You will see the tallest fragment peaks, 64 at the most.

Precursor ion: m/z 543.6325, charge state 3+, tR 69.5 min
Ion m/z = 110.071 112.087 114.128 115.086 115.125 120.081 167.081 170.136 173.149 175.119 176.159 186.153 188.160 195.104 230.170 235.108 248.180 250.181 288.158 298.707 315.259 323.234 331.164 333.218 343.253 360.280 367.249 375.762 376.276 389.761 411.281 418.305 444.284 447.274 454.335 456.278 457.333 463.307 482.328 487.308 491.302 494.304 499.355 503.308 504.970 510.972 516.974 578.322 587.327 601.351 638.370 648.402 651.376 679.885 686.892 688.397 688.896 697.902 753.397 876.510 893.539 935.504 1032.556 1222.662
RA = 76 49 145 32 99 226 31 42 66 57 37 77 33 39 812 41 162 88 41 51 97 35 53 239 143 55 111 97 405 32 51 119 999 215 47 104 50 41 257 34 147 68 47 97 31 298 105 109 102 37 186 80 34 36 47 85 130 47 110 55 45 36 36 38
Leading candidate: (tmt)-LRPS(ph)LDFDK(tmt), probability 99%
Formula: C65[13C]8H120N15[15N]2O22P; Share of listed intensity explained: 49%; Backbone bonds with an ion: 7 of 8; Source protein: Protein FAM53C (FAM53C, Q9NYF3); Taxon: Homo sapiens; Precursor neutral mass: 1627.876 Da; Stretches of unproven order: S4-L5
Peaks accounted for: 376.276 -> y1+, 491.302 -> y2+, 638.370 -> y3+, 753.397 -> y4+, 343.253 -> b1+, 499.355 -> b2+, 250.181 -> b2++, 298.707 -> b3++, 935.504 -> y6-H3PO4+, 1032.556 -> y7-H3PO4+, 482.328 -> b2-NH3+, 333.218 -> b4-H3PO4++, 389.761 -> b5-H3PO4++, 893.539 -> b6-H3PO4+, 447.274 -> b6-H3PO4++, 578.322 -> b8-H3PO4++, 315.259 -> a1+, 510.972 -> prec-H3PO4+++, 112.087 -> imm R-NH3, 120.081 -> imm F, 230.170 -> cleaved tag

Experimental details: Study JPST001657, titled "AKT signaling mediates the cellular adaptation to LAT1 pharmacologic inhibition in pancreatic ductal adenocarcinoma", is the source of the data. Organism: Homo sapiens. The protease used was trypsin. What were the spectra measured on? Q Exactive.